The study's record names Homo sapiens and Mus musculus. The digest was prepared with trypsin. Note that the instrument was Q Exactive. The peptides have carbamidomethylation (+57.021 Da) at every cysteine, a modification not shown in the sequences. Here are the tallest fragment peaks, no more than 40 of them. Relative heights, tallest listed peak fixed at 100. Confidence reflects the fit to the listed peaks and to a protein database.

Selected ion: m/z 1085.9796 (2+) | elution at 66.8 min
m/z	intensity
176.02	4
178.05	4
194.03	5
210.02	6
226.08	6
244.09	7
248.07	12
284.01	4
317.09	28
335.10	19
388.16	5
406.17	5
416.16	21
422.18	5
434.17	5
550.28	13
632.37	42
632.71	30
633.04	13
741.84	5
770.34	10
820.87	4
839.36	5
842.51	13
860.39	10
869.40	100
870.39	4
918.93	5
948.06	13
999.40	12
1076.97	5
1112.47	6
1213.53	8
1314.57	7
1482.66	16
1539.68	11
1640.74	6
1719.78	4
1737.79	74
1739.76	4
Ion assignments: 422.18 (y3) | 550.28 (y4) | 839.36 (y7) | 999.40 (y8) | 1112.47 (y9) | 1213.53 (y10) | 1314.57 (y11) | 1482.66 (y13) | 741.84 (y13²⁺) | 1539.68 (y14) | 770.34 (y14²⁺) | 1640.74 (y15) | 820.87 (y15²⁺) | 1737.79 (y16) | 869.40 (y16²⁺) | 918.93 (y17²⁺) | 248.07 (b2) | 335.10 (b3) | 434.17 (b4) | 1719.78 (y16-H2O) | 860.39 (y16-H2O²⁺) | 317.09 (b3-H2O) | 416.16 (b4-H2O) | 406.17 (a4) | 1076.97 (prec-H2O²⁺)
First choice: SCSVPTGPATTICSSDKSCR
Chance of being right: 99%
Modified residues: only the fixed ones
Chemical formula: C84H143N27O34S3
Calculated monoisotopic mass: 2169.9453 Da
Precursor mass error: -0.3 ppm
Share of listed intensity explained: 71%
Bonds covered: 13 of 19
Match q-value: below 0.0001
Organism: Homo sapiens
Measured neutral mass: 2169.945 Da
Order taken from the database: S1-C2, P8-A9, S14-D16, S18-R20